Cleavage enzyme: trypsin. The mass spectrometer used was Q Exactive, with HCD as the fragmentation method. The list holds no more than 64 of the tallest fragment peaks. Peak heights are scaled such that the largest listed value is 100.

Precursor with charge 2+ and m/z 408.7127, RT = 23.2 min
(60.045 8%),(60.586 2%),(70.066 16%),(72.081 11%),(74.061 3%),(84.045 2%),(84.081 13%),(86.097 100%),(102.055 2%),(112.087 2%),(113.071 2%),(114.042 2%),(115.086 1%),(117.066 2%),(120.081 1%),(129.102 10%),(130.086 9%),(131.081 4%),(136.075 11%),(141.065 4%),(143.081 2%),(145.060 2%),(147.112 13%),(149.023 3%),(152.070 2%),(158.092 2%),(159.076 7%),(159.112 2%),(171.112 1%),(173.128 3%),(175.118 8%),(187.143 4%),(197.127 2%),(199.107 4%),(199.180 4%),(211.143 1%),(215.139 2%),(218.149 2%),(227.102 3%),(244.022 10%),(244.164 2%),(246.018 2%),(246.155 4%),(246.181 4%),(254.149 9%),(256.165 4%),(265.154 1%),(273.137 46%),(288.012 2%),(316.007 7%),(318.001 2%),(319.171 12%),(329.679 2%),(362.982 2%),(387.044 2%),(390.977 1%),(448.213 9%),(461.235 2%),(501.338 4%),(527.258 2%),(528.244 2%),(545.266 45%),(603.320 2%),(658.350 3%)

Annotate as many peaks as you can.
y1 (175.12), y3 (319.17), y4 (448.21), y5 (545.27), y5++ (273.14), y6 (658.35), y6++ (329.68), b2 (159.08), y1-NH3 (158.09), y5-H2O (527.26), y5-NH3 (528.24), b2-H2O (141.07), b3-H2O (254.15), a2 (131.08), a3 (244.16), int(GS-CO) (117.07), int(GS) (145.06), int(PE-CO) (199.11), int(LP) (211.14), int(PE) (227.10), immonium S (60.05), immonium P (70.07), immonium E-H2O (84.05), immonium L/I (86.10), immonium E (102.06), immonium R-NH3 (112.09)

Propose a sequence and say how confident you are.
ASLPEGSR, almost certain

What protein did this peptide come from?
Pentafunctional AROM polypeptide (ARO1, P08566), residues 61 to 68.

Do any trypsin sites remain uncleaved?
No site was missed.

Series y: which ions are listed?
y1, y3, y4, y5 and y6.

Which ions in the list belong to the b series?
b2.